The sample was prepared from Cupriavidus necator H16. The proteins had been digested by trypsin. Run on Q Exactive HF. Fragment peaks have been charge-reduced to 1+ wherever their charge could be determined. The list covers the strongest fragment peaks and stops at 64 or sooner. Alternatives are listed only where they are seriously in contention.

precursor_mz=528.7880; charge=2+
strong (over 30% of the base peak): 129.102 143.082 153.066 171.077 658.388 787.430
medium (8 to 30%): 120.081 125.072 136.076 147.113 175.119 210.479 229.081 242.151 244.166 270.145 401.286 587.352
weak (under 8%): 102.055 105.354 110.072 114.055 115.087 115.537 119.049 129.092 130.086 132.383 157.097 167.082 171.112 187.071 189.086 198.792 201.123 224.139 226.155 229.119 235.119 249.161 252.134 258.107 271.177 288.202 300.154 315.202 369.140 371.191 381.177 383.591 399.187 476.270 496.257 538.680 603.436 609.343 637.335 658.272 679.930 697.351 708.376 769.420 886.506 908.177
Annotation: 102.055 = imm(E) | 114.055 = b1 | 129.102 = internal GV-CO | 143.082 = a2 | 153.066 = b2-H2O | 157.097 = internal GV | 171.077 = b2 | 175.119 = y1 | 187.071 = internal GE | 201.123 = internal VE-CO | 229.119 = internal VE | 242.151 = a3 | 252.134 = b3-H2O | 258.107 = internal EAG | 270.145 = b3 | 271.177 = y2-NH3 | 288.202 = y2 | 300.154 = internal VEA | 371.191 = a4 | 381.177 = b4-H2O | 399.187 = b4 | 401.286 = y3 | 587.352 = y5 | 658.388 = y6 | 769.420 = y7-H2O | 787.430 = y7 | 886.506 = y8
Best candidate: [Acetyl]-AGVEAGEIIR 85%
Modifications: acetylation on the N-terminus
Molecular formula: C45H77N13O16
Calculated monoisotopic mass: 1055.5611 Da
Precursor mass error: +0.3 ppm
Bond coverage: 8 of 9
Protein: Large ribosomal subunit protein uL3 (rplC, Q0K619)
Protein positions: 72-81
Precursor neutral mass: 1055.561 Da